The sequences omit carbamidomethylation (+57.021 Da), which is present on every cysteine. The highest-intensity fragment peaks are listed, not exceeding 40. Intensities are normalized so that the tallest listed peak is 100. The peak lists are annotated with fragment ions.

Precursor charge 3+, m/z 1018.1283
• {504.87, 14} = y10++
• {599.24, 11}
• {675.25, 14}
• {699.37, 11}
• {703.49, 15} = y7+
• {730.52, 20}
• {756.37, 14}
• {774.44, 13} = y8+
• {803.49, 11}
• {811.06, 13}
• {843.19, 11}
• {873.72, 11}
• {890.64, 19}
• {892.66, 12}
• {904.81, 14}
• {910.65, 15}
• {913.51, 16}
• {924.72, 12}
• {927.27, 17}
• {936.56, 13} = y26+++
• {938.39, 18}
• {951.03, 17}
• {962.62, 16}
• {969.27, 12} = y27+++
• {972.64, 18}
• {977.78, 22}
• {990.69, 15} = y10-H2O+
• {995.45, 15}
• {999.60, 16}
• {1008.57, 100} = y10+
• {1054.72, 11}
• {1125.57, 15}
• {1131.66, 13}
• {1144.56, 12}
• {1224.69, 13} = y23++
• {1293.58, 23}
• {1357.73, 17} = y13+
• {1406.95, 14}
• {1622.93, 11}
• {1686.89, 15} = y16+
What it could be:
#1 M(ox)VNEDGEVVFMVTDISM(ox)DPHAGEIATGR, 0.50
#2 M(ox)VNEDGEVVFM(ox)VTDISMDPHAGEIATGR, 0.40
The peaks do not settle the modification site.
Neutral mass: 3051.363 Da

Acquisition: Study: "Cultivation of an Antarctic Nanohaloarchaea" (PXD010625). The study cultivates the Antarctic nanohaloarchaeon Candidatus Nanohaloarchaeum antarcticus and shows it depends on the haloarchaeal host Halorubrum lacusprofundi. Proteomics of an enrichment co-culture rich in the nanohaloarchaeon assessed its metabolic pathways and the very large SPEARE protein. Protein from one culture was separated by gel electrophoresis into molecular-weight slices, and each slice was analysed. Recorded for this sample: run type: fraction series; organism: Candidatus Nanohaloarchaeum antarcticus with Halorubrum lacusprofundi (enrichment co-culture); material: cells (whole cell protein extract); extract: SDS-PAGE gel slice, in-gel trypsin digest; fraction: gel slice 95-175 kDa. Digestion protease: trypsin. Data acquired on Orbitrap Fusion Lumos. Fragment m/z values are accurate only to about 0.5.